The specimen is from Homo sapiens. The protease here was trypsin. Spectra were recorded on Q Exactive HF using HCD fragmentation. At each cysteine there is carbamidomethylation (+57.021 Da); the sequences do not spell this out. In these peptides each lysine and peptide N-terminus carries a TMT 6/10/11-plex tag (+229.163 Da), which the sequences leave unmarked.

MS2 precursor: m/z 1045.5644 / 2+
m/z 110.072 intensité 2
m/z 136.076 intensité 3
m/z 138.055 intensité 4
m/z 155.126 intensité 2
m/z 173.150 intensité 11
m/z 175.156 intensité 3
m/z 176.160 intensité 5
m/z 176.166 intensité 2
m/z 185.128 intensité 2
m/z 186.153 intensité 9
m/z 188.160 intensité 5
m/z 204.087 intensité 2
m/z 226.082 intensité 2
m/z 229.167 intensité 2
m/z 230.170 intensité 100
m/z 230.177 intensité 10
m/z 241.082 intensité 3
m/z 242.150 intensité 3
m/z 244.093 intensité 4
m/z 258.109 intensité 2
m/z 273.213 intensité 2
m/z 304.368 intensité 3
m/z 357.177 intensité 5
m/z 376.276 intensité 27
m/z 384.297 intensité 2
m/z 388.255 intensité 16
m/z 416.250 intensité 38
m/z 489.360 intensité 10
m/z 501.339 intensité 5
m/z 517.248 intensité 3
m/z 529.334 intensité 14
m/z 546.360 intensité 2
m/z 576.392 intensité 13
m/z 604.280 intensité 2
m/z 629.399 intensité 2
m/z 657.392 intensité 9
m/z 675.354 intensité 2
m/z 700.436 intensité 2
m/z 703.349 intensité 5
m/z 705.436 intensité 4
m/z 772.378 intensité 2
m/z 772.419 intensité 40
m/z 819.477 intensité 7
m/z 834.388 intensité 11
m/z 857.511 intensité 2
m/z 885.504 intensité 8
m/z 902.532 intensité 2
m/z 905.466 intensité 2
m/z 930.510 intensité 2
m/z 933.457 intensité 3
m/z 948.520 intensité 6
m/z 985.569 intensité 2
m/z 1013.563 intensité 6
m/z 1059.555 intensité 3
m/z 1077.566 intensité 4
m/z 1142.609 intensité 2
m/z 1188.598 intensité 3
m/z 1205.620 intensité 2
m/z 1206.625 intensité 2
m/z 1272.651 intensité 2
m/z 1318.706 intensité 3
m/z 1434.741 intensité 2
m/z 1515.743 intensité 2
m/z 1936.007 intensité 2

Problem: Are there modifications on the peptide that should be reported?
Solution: No modifications to list.

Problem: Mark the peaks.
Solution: 230.170 tag ion, 242.150 internal-LQ, 244.093 internal-QD, 258.109 internal-QE, 357.177 internal-LQD, 376.276 y1, 388.255 a1, 416.250 b1, 489.360 y2, 501.339 a2, 529.334 b2, 576.392 y3, 629.399 a3, 657.392 b3, 705.436 y4, 772.419 b4, 819.477 y5, 857.511 a5, 885.504 b5, 930.510 y6-H2O, 948.520 y6, 985.569 a6, 1013.563 b6, 1059.555 y7-H2O, 1077.566 y7, 1142.609 b7, 1188.598 y8-NH3, 1205.620 y8, 1206.625 y8+i, 1318.706 y9

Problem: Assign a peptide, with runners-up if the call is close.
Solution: WLQDLQEENESLK
Match confidence: 99%

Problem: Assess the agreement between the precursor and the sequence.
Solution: Referenced to the computed m/z of 1045.5621, the error is +2.2 ppm.

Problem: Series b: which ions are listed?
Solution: b1, b2, b3, b4, b5, b6 and b7.

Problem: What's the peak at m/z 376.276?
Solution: The signal at m/z 376.276 corresponds to y1, namely the last residue (K), charge 1+.

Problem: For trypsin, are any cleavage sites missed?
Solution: No missed cleavages.